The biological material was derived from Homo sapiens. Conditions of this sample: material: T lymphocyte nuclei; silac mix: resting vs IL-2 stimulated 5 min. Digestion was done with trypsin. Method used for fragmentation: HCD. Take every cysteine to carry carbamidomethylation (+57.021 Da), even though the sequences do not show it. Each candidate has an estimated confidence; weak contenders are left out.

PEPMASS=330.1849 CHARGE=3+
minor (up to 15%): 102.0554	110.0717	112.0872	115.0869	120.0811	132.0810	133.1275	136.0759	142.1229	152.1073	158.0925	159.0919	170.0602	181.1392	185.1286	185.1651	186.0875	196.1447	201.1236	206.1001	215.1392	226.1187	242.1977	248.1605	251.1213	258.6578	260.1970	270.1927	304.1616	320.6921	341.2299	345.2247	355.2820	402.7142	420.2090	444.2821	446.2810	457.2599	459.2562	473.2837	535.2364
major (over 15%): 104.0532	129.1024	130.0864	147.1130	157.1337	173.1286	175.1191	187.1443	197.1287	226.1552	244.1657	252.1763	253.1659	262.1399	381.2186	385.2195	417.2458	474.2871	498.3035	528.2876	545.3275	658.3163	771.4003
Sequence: AIRIDGTDK
Chance of being right: 99%
Modifications: none | Molecular formula: C41H73N13O15 | Precursor error: -2.1 ppm | Bond coverage: 7 of 8 | Taxon: Homo sapiens | Precursor neutral mass: 987.533 Da
Ion assignments: Imm-R-NH3 = 112.0872 | y1-H2O = 129.1024 | y1-NH3 = 130.0864 | y1 = 147.1130 | a2 = 157.1337 | b2 = 185.1286 | y2 = 262.1399 | b3 = 341.2299 | int(RID) = 385.2195 | y7++ = 402.7142 | y4 = 420.2090 | y8++ = 459.2562 | int(IRID) = 498.3035 | y5 = 535.2364